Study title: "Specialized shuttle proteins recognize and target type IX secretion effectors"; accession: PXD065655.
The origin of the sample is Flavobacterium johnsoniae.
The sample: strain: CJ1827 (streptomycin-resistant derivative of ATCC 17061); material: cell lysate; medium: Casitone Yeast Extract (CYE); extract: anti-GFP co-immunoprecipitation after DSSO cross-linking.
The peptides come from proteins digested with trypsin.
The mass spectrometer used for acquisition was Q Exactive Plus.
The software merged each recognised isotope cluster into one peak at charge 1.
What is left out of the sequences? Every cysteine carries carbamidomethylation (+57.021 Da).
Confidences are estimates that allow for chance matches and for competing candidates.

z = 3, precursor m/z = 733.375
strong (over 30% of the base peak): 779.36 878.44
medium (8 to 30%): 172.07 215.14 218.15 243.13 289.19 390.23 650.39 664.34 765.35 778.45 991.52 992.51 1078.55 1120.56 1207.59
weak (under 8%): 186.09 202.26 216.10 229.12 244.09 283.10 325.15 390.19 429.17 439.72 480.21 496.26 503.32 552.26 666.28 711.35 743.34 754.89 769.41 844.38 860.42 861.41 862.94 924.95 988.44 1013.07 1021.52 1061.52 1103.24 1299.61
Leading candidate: LDVEFLKQM(+15.99)SKEMDVEIK (prob. 0.60)
Neutral mass: 2197.103 Da
Peaks accounted for: y8 991.52; y8++ 496.26; y9 1078.55; b2 229.12; b9 1120.56; b10 1207.59; y9-NH3 1061.52; y14-NH3++ 862.94